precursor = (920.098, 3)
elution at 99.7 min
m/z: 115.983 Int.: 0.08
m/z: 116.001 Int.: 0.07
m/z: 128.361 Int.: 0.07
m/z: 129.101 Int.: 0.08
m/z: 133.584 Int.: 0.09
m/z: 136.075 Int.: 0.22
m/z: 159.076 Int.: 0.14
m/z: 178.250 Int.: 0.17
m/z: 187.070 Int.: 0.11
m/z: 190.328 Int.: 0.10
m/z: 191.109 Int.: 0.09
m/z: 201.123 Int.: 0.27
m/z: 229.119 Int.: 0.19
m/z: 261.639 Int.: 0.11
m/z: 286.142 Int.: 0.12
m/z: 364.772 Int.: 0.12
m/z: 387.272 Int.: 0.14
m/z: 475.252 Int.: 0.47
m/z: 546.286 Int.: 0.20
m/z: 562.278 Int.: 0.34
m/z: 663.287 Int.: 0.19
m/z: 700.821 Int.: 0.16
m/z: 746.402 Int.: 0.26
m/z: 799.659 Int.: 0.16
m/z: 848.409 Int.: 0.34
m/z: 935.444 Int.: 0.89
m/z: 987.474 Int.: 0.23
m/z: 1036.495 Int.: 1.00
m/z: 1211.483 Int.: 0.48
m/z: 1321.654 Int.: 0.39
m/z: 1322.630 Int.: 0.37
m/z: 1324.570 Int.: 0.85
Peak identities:
475.252,y5
562.278,y6
848.409,y9
935.444,y10
1036.495,y11
159.076,b2
1211.483,b11
1324.570,b12
129.101,y1-H2O
187.070,GE internal
201.123,VT internal
229.119,EV internal
286.142,LDG internal
136.075,imm Y
Suggested sequence: TGYEVM(+15.99)DLDGNIIGEVTSGTQSPSSGK [90%]
Mods: oxidation on M6; Elemental formula: C114H184N30O47S; Backbone bonds with an ion: 8 of 26; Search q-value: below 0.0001; Organism: Staphylococcus aureus; Precursor neutral mass: 2757.272 Da; Residues whose order the peaks leave open: T1-G2, Y3-N11, I13-V16, G19-Q21, P23-K27

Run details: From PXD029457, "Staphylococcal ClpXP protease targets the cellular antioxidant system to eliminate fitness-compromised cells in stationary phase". Species sampled: Staphylococcus aureus. Proteins were cut into peptides with trypsin. These spectra were measured on Orbitrap Fusion Lumos.